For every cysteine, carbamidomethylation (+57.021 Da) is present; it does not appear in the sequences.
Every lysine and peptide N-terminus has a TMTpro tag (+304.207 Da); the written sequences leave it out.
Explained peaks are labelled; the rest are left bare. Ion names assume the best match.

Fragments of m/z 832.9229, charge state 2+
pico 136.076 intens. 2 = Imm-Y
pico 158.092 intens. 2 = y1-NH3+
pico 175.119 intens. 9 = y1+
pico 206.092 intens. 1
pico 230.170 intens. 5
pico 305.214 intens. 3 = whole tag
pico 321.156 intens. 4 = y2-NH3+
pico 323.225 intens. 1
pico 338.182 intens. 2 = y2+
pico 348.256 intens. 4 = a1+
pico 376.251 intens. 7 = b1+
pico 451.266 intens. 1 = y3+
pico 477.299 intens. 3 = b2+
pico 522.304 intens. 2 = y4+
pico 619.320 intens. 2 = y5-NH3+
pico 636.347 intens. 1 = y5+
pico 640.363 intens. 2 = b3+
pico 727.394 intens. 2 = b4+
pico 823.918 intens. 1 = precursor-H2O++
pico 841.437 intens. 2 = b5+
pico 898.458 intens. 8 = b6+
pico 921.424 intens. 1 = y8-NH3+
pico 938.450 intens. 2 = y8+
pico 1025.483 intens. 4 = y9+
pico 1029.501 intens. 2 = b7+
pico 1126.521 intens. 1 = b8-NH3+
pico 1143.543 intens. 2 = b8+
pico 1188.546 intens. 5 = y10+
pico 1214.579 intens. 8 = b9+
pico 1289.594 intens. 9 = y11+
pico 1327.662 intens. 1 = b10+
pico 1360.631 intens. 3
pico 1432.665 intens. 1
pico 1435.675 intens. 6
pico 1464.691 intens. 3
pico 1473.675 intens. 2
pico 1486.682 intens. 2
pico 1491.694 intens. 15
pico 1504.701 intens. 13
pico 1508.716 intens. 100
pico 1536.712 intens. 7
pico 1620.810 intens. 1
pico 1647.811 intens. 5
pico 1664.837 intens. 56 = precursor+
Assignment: ATYSNGMNAIYR
Est. probability: 0.99
Competing matches: none in contention
Formula: C66[13C]7H114N18[15N]2O22S
Precursor mass error: -0.0 ppm
Share of listed intensity explained: 47%
Bonds covered: 11 of 11
Neutral mass: 1663.831 Da
Order not fixed by the main ion series: none

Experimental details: The sample comes from Python bivittatus. Proteins were proteolysed with trypsin. The peptides were measured on Q Exactive HF-X. Where isotope peaks gave a fragment's charge, it was converted to its singly charged m/z.